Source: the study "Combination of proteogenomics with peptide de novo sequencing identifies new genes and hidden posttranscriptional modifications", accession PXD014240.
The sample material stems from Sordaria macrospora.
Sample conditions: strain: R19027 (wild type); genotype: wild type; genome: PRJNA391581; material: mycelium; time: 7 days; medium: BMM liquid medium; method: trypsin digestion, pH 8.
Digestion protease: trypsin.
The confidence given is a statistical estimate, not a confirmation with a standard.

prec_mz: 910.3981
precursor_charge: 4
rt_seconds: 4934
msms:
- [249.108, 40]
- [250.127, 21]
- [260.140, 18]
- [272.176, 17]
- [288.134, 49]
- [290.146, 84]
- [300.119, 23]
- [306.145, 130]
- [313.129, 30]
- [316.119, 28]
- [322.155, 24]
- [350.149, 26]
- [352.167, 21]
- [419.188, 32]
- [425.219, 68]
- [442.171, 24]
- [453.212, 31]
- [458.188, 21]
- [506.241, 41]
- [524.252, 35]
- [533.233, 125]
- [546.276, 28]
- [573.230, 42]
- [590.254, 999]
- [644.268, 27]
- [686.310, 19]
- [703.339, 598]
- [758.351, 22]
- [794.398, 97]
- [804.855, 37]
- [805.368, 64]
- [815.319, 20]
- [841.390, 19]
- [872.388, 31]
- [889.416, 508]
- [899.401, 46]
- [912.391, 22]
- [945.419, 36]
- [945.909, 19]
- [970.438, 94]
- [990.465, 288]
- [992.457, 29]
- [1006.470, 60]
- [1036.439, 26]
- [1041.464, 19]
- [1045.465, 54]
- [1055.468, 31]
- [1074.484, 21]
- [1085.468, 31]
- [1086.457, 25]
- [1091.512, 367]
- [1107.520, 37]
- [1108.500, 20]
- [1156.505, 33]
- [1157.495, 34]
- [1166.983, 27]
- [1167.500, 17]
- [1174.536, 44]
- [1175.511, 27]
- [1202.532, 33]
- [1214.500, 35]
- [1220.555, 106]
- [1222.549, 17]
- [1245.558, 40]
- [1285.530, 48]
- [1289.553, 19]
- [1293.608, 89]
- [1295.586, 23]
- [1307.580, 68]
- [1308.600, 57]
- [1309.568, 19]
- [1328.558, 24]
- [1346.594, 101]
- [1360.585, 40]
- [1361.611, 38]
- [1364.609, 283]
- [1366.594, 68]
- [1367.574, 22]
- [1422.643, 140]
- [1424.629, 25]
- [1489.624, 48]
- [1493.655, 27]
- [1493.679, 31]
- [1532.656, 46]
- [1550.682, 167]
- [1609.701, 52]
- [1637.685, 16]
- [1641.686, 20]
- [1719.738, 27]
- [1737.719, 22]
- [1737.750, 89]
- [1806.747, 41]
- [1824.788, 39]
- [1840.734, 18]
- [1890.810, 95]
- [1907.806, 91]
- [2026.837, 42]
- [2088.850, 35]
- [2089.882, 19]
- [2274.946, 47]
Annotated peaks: 290.146 = y2 +DR, 419.188 = y3 +E, 533.233 = y4 +N, 590.254 = y5 +G, 703.339 = y6 +L, 352.167 = y6++, 889.416 = y7 +W, 990.465 = y8 +T, 1091.512 = y9 +T, 1220.555 = y10 +E, 1307.580 = y11 +S, 1364.609 = y12 +G, 1550.682 = y13 +W, 306.145 = b3 +TFG, 453.212 = b4 +F, 524.252 = b5 +A, 794.398 = b8 +GGR, 1006.470 = b10 +PD, 1107.520 = b11 +T, 1293.608 = b12 +W, 1422.643 = b13 +E, 1493.679 = b14 +A, 804.855 = b15++ +D, 1737.750 = b16 +E, 1824.788 = b17 +S, 2274.946 = b20 +TYW, 573.230 = y5-NH3, 686.310 = y6-NH3, 872.388 = y7-NH3, 1074.484 = y9-NH3, 1202.532 = y10-H2O, 1346.594 = y12-H2O, 899.401 = y15-NH3++, 288.134 = b3-H2O, 506.241 = b5-H2O, 1719.738 = b16-H2O, 1907.806 = b18-H2O, 1036.439 = b19-NH3++, 1157.495 = b21-H2O++, 1366.594 = b25-H2O++, 425.219 = a4, 322.155 = internal YW-CO, 350.149 = internal YW
Peptide call: TFGFAGGRPDTWEADESTYWGSETTWLGNEDR 99%
Mods: none
Elemental formula: C161H220N42O56
Calculated mass: 3637.5658 Da
Precursor error: -0.7 ppm
Share of listed intensity explained: 74%
Measured neutral mass: 3637.563 Da
Order not shown by the fragments: T1-G3, G6-R8, P9-D10, T18-Y19, D31-R32